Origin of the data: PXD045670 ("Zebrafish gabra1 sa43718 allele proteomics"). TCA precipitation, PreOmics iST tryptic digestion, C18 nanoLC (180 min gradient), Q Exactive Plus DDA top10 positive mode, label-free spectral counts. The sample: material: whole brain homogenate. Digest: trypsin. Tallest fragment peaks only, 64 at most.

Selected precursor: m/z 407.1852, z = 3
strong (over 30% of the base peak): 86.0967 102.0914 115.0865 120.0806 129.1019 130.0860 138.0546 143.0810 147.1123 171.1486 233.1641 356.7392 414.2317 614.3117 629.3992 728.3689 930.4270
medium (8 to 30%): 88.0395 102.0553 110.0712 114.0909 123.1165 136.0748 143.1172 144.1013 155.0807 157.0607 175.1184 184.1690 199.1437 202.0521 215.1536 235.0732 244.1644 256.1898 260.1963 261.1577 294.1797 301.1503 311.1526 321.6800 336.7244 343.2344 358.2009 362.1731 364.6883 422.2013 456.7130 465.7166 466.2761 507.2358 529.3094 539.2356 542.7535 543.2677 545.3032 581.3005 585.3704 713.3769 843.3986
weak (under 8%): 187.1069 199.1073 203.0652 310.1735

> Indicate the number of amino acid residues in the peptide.
The peptide is 10 residues long.

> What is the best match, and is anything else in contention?
AAM(ox)SDFDRYK
Probability correct: 0.99

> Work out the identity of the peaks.
y1: 147.1123
y2: 310.1735
y3: 466.2761
y4: 581.3005
y5: 728.3689
y5^2: 364.6883
y6: 843.3986
y6^2: 422.2013
y7: 930.4270
y7^2: 465.7166
y8^2: 539.2356
b2: 143.0810
y1-18: 129.1019
y1-17: 130.0860
y7-18^2: 456.7130
y8-64^2: 507.2358
a2: 115.0865
imm D: 88.0395
imm F: 120.0806
imm Y: 136.0748

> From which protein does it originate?
Large ribosomal subunit protein eL14 (rpl14, Q6DRN7), residues 102 to 111.

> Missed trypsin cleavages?
1 left uncut: after R8.